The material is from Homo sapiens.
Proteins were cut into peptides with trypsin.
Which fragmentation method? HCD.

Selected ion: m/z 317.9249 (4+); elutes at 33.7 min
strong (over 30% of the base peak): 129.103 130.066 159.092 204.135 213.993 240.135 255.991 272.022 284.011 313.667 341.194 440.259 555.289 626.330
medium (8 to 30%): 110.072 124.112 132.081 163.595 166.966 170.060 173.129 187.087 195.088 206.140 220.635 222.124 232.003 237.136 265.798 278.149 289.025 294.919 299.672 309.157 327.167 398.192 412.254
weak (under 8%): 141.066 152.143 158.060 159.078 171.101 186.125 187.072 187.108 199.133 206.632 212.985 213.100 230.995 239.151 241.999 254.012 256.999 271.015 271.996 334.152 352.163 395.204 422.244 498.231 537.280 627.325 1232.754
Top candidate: QKSLWADVHGK - 0.99
Molecular formula: C57H89N17O16 | Monoisotopic mass: 1267.6673 Da | Error: +2.5 ppm | Explained intensity: 49% | From protein: T-complex protein 10A homolog 1 (TCP10L, Q8TDR4) | Taxon: Homo sapiens
Peak assignments:
110.072,immonium H
129.103,y1-H2O
159.078,internal AD-CO
159.092,immonium W
163.595,b3-H2O++
171.101,y3++
186.125,y2-H2O
187.072,internal AD
187.108,y2-NH3
195.088,internal HG
204.135,y2
220.635,y4++
237.136,internal VH
239.151,b2-H2O
240.135,b2-NH3
278.149,y5++
313.667,y6++
327.167,b3-NH3
341.194,y3
352.163,internal DVH
398.192,y7-NH3++
440.259,y4
537.280,y5-H2O
555.289,y5
626.330,y6